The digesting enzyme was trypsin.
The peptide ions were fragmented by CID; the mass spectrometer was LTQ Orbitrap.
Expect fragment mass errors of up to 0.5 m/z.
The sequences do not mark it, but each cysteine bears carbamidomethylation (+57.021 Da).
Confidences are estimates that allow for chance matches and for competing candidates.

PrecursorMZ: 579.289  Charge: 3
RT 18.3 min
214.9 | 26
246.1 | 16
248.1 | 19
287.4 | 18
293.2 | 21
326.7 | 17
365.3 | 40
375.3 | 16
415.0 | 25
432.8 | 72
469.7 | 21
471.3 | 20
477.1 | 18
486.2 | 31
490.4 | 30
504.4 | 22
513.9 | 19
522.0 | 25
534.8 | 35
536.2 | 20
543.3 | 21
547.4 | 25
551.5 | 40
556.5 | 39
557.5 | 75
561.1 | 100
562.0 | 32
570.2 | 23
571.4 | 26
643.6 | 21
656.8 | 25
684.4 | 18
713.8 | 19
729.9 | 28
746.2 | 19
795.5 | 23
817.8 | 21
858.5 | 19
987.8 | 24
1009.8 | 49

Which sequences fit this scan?
KGTNLETQDPNYDIK (confidence 0.95)

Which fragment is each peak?
- y3, 375.3
- y5(2+), 326.7
- y7(2+), 432.8
- y9(2+), 547.4
- b13-H2O(2+), 729.9
- b14(2+) or y14-H2O(2+), 795.5

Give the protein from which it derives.
Ribonucleoside-triphosphate reductase class III catalytic subunit (C8U37_11194, A0A2T5IJN1), residues 363 to 377.

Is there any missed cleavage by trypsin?
Uncut after K1; total 1.